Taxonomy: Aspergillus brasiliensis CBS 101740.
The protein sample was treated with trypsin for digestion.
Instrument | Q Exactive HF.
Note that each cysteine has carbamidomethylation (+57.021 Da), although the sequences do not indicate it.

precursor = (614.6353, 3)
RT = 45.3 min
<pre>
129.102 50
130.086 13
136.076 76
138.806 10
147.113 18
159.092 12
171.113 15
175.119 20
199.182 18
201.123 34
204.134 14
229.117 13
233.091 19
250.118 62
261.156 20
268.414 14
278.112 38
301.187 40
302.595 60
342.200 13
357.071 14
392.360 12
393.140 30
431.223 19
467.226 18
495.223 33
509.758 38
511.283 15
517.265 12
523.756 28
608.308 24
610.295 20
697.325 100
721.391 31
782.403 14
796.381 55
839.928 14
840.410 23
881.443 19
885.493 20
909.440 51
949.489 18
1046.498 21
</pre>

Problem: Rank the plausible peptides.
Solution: YDVDRFIHVSSYNAR - secure

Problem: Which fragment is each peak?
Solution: 136.076 = Y immonium, 175.119 = y1+, 467.226 = y8++, 523.756 = b8++, 610.295 = y5+, 697.325 = y6+, 782.403 = y13++, 796.381 = y7+, 839.928 = y14++, 909.440 = b7+, 1046.498 = b8+

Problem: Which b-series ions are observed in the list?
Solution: b7 and b8.

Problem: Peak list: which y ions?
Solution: y1, y5, y6, y7, y8, y13 and y14.

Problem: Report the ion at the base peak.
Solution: m/z 697.325 is due to y6+, that is, the last 6 residues (SSYNAR), charge 1+.

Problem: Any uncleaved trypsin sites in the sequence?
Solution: Missed sites: 1, after R5.